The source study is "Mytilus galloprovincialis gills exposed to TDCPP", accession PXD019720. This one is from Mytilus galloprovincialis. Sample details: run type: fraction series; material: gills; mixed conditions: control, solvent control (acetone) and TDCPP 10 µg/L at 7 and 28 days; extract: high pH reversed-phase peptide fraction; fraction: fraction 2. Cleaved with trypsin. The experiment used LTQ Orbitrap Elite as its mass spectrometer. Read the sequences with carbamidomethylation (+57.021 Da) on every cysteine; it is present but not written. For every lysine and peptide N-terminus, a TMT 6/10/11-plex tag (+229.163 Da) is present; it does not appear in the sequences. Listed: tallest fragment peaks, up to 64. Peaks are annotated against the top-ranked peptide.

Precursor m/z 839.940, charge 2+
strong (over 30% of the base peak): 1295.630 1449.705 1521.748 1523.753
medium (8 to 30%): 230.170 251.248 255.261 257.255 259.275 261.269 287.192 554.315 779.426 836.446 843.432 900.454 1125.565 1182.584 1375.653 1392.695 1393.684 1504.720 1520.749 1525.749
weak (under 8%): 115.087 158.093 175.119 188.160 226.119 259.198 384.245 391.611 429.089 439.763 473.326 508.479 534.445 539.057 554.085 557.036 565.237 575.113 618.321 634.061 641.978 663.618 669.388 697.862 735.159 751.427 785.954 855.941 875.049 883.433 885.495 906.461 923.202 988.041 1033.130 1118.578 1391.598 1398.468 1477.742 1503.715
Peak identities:
y(1) +R: 175.119
y(6): 618.321
y(8) +PQ: 843.432
y(9) +G: 900.454
y(11) +PQ: 1125.565
y(12) +G: 1182.584
y(13) +P[Oxidation]: 1295.630
y(14) +P: 1392.695
b(1) +G: 287.192
b(2) +P: 384.245
b(4) +P[Oxidation]G: 554.315
b(6) +PQ: 779.426
b(7) +G: 836.446
b(10) +PQG: 1118.578
y(1)-17: 158.093
y(9)-17: 883.433
y(14)-17: 1375.653
a(1): 259.198
a(6): 751.427
tag ion: 230.170
Interpretation: GPP[Oxidation]GPQGPQGVTGER
Estimated confidence: fairly high
Modified residues: oxidation on P3
Explained intensity: 33%
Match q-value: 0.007
From protein: Collagen, type II, alpha (MGAL_10B034337, A0A8B6FD83)
Protein positions: 1071-1085